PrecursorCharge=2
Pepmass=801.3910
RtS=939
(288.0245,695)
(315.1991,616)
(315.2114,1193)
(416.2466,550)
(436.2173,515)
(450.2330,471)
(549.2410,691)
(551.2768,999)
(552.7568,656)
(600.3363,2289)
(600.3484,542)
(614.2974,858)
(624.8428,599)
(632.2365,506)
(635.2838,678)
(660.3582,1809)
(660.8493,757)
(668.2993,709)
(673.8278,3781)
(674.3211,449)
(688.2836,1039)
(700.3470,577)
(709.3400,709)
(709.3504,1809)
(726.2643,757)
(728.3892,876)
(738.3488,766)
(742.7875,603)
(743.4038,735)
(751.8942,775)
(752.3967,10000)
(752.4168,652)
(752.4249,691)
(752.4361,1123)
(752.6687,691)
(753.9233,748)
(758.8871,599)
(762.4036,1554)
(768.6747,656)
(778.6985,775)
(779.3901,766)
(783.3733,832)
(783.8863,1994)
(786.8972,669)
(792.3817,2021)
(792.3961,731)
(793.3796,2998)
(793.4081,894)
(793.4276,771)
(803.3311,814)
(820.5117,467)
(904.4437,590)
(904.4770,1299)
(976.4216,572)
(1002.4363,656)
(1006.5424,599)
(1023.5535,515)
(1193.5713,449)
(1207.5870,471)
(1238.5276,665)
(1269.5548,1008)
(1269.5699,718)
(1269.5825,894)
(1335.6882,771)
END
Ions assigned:
p-H3PO4++	752.3967
y(13)++	673.8278
y(6)	600.3363
p-H2O++	792.3817
y(14)-H3PO4++	660.3582
y(14)++	709.3504
b(10)-H3PO4	904.4770
b(13)-H2O	1269.5548
b(13)-H2O++	635.2838
y(10)-NH3++	552.7568
b(10)	1002.4363
y(3)	315.1991
y(13)-H3PO4++	624.8428
y(14)-H2O++	700.3470
y(4)	416.2466
y(10)-H3PO4	1023.5535
Match: SPAPGAPTRS[Phospho]PSTPAK (prob. 80%); alternatively SPAPGAPT[Phospho]RSPSTPAK (prob. 10%)
Protein: Myb-binding protein 1A (MYBBP1A, Q9BQG0) | Precursor neutral mass: 1600.767 Da

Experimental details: Sample organism: Homo sapiens. Experimental condition: strain: HEK293T; material: cell lysate; extract: TiO2 phosphopeptide enrichment. The protease used was trypsin.